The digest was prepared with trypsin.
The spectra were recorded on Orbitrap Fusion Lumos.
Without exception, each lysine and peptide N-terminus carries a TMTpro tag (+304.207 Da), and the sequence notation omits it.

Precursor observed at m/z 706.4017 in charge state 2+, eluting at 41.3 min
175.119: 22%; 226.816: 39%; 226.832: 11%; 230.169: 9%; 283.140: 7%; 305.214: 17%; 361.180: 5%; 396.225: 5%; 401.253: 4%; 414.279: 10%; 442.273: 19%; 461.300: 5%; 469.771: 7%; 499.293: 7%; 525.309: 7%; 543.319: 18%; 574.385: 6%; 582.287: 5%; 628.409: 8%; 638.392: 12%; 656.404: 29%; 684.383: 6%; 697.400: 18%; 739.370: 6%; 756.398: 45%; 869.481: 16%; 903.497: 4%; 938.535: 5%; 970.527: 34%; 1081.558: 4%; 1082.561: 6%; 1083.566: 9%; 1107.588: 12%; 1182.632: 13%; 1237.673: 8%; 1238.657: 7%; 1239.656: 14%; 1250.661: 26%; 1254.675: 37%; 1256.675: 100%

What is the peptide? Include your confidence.
HTIPANIADR, 0.99

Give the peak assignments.
y1 = 175.119; PAN internal = 283.140; tag ion = 305.214; y3 = 361.180; IPAN internal = 396.225; a1 = 414.279; b1 = 442.273; b6²⁺ = 469.771; b2-H2O = 525.309; b2 = 543.319; PANIAD internal = 582.287; a3 = 628.409; b3-H2O = 638.392; b3 = 656.404; precursor-H2O²⁺ = 697.400; y7-NH3 = 739.370; y7 = 756.398; y8 = 869.481; b6 = 938.535; y9 = 970.527; b9 = 1237.673